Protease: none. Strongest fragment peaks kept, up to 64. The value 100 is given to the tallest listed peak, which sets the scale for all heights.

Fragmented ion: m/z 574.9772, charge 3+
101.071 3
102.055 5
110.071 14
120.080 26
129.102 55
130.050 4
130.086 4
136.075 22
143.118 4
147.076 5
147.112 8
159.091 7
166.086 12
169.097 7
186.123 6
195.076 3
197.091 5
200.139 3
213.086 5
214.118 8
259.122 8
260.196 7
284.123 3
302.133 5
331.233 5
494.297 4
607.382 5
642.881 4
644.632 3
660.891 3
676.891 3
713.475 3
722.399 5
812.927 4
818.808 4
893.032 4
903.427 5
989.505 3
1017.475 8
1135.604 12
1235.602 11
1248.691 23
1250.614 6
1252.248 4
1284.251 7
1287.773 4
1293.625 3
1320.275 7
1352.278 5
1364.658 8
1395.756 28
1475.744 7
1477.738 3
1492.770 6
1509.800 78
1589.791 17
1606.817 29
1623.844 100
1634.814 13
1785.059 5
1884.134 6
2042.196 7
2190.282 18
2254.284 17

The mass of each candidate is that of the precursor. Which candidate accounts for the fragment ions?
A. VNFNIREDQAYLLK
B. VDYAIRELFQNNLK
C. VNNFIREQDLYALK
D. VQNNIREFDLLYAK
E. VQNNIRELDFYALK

Candidate C: VNNFIREQDLYALK.

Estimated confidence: 0.99
Assignments: 101.071 [Q immonium]; 102.055 [E immonium]; 120.080 [F immonium]; 129.102 [y1-H2O+]; 130.086 [y1-NH3+]; 136.075 [Y immonium]; 147.112 [y1+]; 186.123 [a2+]; 197.091 [b2-NH3+]; 214.118 [b2+]; 260.196 [y2+]; 331.233 [y3+]; 494.297 [y4+]; 607.382 [y5+]; 722.399 [y6+]; 1135.604 [y9+]; 1248.691 [y10+]; 1395.756 [y11+]; 1492.770 [y12-NH3+]; 1509.800 [y12+]; 1606.817 [y13-NH3+]; 1623.844 [y13+]